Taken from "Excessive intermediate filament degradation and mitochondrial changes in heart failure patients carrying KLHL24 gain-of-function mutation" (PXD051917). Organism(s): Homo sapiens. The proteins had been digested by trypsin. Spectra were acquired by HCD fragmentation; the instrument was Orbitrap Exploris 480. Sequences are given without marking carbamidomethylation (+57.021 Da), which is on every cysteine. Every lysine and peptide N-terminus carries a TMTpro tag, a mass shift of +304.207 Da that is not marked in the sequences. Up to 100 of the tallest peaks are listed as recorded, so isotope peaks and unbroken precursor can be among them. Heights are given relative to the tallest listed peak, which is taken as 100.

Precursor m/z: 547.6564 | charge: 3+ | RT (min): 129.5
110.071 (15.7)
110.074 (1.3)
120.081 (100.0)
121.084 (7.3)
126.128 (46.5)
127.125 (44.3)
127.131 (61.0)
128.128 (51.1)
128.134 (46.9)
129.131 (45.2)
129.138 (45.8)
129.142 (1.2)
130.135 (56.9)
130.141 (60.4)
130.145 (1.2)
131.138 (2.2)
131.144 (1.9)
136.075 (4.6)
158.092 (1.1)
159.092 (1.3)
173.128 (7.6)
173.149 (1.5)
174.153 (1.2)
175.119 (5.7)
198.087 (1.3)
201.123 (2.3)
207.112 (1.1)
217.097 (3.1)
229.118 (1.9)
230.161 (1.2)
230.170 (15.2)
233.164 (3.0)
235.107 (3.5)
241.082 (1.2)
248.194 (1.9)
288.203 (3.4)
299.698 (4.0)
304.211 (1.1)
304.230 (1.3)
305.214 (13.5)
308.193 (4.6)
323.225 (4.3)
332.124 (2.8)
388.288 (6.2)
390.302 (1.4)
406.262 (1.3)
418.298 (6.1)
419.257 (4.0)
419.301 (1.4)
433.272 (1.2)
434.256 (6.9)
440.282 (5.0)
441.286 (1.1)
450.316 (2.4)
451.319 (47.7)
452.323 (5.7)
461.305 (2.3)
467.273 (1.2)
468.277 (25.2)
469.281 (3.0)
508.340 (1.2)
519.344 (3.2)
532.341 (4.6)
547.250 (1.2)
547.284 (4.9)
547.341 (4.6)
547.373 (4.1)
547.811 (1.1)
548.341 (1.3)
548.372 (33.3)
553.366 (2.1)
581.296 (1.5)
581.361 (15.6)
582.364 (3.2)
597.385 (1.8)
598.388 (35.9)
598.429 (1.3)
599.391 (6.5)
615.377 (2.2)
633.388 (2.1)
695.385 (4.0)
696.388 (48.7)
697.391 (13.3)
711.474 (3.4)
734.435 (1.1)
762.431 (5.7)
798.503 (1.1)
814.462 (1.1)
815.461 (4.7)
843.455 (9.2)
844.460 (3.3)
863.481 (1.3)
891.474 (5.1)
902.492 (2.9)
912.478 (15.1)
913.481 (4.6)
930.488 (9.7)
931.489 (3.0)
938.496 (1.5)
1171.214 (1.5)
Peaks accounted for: 120.081 is Imm-F; 121.084 is Imm-F isotope; 126.128 is tag reporter; 127.125 is tag reporter; 127.131 is tag reporter; 128.128 is tag reporter; 128.134 is tag reporter; 129.131 is tag reporter; 129.138 is tag reporter; 129.142 is tag reporter; 130.135 is tag reporter; 130.141 is tag reporter; 130.145 is tag reporter; 131.138 is tag reporter; 131.144 is tag reporter; 136.075 is Imm-Y; 173.128 is SL-CO internal; 201.123 is SL internal; 207.112 is FS-CO internal; 217.097 is FS-H2O internal; 229.118 is LD internal; 235.107 is FS internal; 299.698 is y2++; 305.214 is intact tag; 440.282 is a1; 441.286 is a1 isotope; 451.319 is y1; 452.323 is y1 isotope; 468.277 is b1; 469.281 is b1 isotope; 553.366 is a2; 581.361 is b2; 582.364 is b2 isotope; 598.388 is y2; 599.391 is y2 isotope; 696.388 is b3; 697.391 is b3 isotope; 711.474 is y3; 798.503 is y4; 815.461 is a4; 843.455 is b4; 844.460 is b4 isotope; 902.492 is a5; 912.478 is b5-H2O; 913.481 is b5-H2O isotope; 930.488 is b5; 931.489 is b5 isotope
First choice: YLDFSLFK - confident
Mods: only the fixed ones; Molecular formula: C68[13C]14H123N11[15N]4O19; Calculated monoisotopic mass: 1639.9471 Da; Share of listed intensity explained: 82%; Bonds covered: 7 of 7; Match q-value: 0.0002; Protein match: Monocarboxylate transporter 2 (SLC16A7, O60669); Position in protein: 236-243; Residues the ladder does not order: none